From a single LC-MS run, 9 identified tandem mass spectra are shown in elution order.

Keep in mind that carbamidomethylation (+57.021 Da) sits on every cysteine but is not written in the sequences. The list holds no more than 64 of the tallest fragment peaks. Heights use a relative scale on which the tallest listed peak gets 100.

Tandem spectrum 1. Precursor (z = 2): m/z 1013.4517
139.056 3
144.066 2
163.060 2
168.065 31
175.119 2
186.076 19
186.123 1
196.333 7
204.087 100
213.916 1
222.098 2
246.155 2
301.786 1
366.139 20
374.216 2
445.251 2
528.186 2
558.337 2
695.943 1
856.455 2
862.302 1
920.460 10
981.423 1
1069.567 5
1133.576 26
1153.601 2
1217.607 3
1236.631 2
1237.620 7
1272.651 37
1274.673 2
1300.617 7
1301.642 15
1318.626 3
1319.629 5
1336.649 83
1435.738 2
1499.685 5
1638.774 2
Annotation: 175.119 [y1+], 246.155 [y2+], 374.216 [y3+], 445.251 [y4+], 558.337 [y5+], 920.460 [y8+], 186.123 [a2+], 144.066 [HexNAc fragment], 168.065 [HexNAc-2H2O], 186.076 [HexNAc-H2O], 204.087 [HexNAc], 366.139 [HexHexNAc], 528.186 [Hex2HexNAc], 1133.576 [Y0+], 1336.649 [Y1+]
Assignment: N(HexNAc2Hex3)VSQM(ox)IAQAR (confidence 90%)
Mass error: +2.8 ppm
Intensity explained: 72%
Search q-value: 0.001

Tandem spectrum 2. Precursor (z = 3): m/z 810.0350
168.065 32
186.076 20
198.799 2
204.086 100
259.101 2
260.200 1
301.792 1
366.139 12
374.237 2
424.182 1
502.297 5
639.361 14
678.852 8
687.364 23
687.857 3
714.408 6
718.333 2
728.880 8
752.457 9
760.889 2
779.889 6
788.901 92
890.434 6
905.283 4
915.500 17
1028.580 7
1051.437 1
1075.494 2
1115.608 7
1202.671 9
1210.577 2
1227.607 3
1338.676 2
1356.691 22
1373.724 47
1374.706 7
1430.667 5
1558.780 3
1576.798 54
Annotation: 260.200 [y2+], 374.237 [y3+], 502.297 [y4+], 639.361 [y5+], 915.500 [y7+], 1028.580 [y8+], 1115.608 [y9+], 1202.671 [y10+], 259.101 [b3+], 1227.607 [b11+], 718.333 [b7-NH3+], 1210.577 [b11-NH3+], 168.065 [HexNAc-2H2O], 186.076 [HexNAc-H2O], 204.086 [HexNAc], 366.139 [HexHexNAc], 687.364 [Y0++], 788.901 [Y1++], 890.434 [Y2++], 1373.724 [Y0+], 1576.798 [Y1+]
Assignment: GN(HexNAc2Hex4)SSLYLHQNIK (confidence 90%)
Mass error: +1.3 ppm
Intensity explained: 83%
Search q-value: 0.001

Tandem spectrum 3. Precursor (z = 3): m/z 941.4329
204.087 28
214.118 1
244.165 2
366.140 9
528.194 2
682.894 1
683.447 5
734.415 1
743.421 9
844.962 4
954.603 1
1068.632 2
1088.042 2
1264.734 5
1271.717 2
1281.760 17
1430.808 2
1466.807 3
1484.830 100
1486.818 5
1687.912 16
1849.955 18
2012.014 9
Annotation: 244.165 [y2+], 683.447 [y6+], 954.603 [y9+], 1068.632 [y10+], 214.118 [b2+], 204.087 [HexNAc], 366.140 [HexHexNAc], 528.194 [Hex2HexNAc], 1281.760 [Y0+], 1484.830 [Y1+], 1687.912 [Y2+], 1849.955 [Y3+], 2012.014 [Y4+]
Assignment: NVN(HexNAc2Hex7)GTLPLTKPK (confidence 90%)
Mass error: +1.1 ppm
Intensity explained: 86%
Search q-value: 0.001

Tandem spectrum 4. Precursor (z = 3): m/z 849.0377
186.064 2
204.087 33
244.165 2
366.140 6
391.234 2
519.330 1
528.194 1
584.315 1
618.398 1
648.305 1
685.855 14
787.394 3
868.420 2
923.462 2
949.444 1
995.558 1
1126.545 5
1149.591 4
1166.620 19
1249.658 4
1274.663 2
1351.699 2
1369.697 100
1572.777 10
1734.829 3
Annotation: 244.165 [y2+], 391.234 [y3+], 519.330 [y4+], 618.398 [y5+], 995.558 [y8+], 648.305 [b6+], 923.462 [b8+], 204.087 [HexNAc], 366.140 [HexHexNAc], 528.194 [Hex2HexNAc], 1166.620 [Y0+], 1369.697 [Y1+], 1572.777 [Y2+], 1734.829 [Y3+]
Assignment: GN(HexNAc2Hex6)FTEVKFPK (confidence 90%)
Mass error: +1.0 ppm
Intensity explained: 82%
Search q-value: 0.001

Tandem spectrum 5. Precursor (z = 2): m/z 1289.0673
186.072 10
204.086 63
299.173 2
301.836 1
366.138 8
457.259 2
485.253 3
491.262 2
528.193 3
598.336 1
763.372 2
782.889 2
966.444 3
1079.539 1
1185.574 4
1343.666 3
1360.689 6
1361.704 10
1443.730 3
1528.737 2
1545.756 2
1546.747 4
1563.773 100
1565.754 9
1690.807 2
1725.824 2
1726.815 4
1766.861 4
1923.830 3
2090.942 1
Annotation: 491.262 [y4+], 763.372 [y7+], 299.173 [b3+], 485.253 [b4+], 598.336 [b5+], 457.259 [a4+], 204.086 [HexNAc], 366.138 [HexHexNAc], 528.193 [Hex2HexNAc], 1563.773 [Y1+], 1766.861 [Y2+]
Assignment: LANWIGN(HexNAc2Hex5)TTTNR (confidence 90%)
Mass error: +3.0 ppm
Intensity explained: 72%
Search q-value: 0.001

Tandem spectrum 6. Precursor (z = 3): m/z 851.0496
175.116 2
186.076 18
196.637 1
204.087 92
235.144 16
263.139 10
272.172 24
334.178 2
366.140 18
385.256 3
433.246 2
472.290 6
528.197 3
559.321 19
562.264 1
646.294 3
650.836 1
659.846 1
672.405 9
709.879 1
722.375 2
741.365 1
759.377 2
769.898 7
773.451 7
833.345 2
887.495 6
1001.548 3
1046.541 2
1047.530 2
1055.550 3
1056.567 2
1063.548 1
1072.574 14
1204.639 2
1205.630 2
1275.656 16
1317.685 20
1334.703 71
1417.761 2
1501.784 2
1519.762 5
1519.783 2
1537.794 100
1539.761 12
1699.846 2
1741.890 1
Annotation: 175.116 [y1+], 272.172 [y2+], 385.256 [y3+], 472.290 [y4+], 559.321 [y5+], 672.405 [y6+], 773.451 [y7+], 887.495 [y8+], 1001.548 [y9+], 1072.574 [y10+], 263.139 [b2+], 334.178 [b3+], 562.264 [b5+], 1063.548 [b10+], 1055.550 [y10-NH3+], 759.377 [b7-NH3+], 235.144 [a2+], 186.076 [HexNAc-H2O], 204.087 [HexNAc], 366.140 [HexHexNAc], 528.197 [Hex2HexNAc], 1334.703 [Y0+], 1537.794 [Y1+]
Assignment: YVAN(HexNAc2Hex5)NTLSSIPR (confidence 90%)
Mass error: +2.0 ppm
Intensity explained: 82%
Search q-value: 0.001

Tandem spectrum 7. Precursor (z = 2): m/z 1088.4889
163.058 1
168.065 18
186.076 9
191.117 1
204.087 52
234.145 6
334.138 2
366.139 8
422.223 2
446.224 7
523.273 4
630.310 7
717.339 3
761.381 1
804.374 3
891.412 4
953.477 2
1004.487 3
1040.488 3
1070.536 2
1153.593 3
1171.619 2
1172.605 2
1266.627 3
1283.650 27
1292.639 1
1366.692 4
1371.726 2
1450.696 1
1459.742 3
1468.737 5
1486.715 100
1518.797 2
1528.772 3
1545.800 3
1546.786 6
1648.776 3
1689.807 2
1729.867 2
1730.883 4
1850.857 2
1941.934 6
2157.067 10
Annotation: 422.223 [y4+], 523.273 [y5+], 334.138 [b3+], 761.381 [b7+], 191.117 [a2+], 168.065 [HexNAc-2H2O], 186.076 [HexNAc-H2O], 204.087 [HexNAc], 366.139 [HexHexNAc], 1283.650 [Y0+], 1486.715 [Y1+], 1689.807 [Y2+]
Assignment: AFDISN(HexNAc2Hex3)LTSSTK (confidence 90%)
Mass error: +2.5 ppm
Intensity explained: 68%
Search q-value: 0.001

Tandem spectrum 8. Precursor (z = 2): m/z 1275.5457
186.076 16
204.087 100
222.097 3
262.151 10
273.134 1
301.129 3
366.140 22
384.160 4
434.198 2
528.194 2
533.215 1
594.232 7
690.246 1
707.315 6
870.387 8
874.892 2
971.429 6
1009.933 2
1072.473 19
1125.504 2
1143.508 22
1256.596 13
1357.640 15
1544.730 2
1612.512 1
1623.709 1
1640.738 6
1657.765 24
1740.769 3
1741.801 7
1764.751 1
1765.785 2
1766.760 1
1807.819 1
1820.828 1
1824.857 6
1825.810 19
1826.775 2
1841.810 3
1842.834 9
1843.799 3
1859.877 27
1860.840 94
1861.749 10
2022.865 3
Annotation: 262.151 [y2+], 434.198 [y4+], 594.232 [y5+], 707.315 [y6+], 870.387 [y7+], 971.429 [y8+], 1072.473 [y9+], 1143.508 [y10+], 1256.596 [y11+], 1357.640 [y12+], 301.129 [b2+], 1125.504 [y10-H2O+], 273.134 [a2+], 186.076 [HexNAc-H2O], 204.087 [HexNAc], 366.140 [HexHexNAc], 528.194 [Hex2HexNAc], 1657.765 [Y0+], 1860.840 [Y1+]
Assignment: N(HexNAc2Hex3)WTLATTYICGDSR (confidence 90%)
Mass error: +1.2 ppm
Intensity explained: 76%
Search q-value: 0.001

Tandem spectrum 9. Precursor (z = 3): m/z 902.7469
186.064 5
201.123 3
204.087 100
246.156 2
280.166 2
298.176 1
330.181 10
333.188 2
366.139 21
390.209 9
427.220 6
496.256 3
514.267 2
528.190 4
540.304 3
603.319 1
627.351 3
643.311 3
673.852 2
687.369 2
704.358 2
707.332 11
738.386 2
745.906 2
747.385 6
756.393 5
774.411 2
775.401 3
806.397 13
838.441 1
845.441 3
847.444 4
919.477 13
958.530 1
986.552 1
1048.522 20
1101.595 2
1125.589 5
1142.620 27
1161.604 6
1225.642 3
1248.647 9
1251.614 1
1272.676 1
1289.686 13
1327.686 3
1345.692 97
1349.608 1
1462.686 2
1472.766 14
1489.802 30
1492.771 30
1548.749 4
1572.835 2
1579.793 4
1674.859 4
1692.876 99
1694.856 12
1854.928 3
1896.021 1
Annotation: 246.156 [y2+], 333.188 [y3+], 390.209 [y4+], 603.319 [y6+], 845.441 [y8+], 958.530 [y9+], 1142.620 [y11+], 1289.686 [y12+], 201.123 [b2+], 774.411 [b7+], 986.552 [b9+], 1125.589 [y11-NH3+], 330.181 [b3-H2O+], 514.267 [b5-H2O+], 627.351 [b6-H2O+], 756.393 [b7-H2O+], 204.087 [HexNAc], 366.139 [HexHexNAc], 528.190 [Hex2HexNAc], 1489.802 [Y0+], 1692.876 [Y1+], 280.166 [int. PSL-H2O], 298.176 [int. PSL], 427.220 [int. PSLE], 540.304 [int. PSLEI]
Assignment: ISFPSLEIVN(HexNAc2Hex5)GSAR (confidence 90%)
Mass error: +0.9 ppm
Intensity explained: 55%
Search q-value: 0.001

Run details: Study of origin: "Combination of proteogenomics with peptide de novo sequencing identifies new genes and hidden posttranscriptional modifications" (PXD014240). Taxon: Sordaria macrospora. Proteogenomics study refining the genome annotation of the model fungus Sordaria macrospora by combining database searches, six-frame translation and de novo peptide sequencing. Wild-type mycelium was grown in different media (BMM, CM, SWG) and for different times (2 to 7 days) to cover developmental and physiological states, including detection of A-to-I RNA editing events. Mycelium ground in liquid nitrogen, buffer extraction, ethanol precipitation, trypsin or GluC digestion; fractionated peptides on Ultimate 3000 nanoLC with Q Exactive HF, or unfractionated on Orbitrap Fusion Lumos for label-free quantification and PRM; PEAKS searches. Sample conditions: strain: R19027 (wild type); genotype: wild type; genome: PRJNA391581; material: mycelium; time: 7 days; medium: BMM liquid medium; method: trypsin digestion, pH 8. The protease here was trypsin.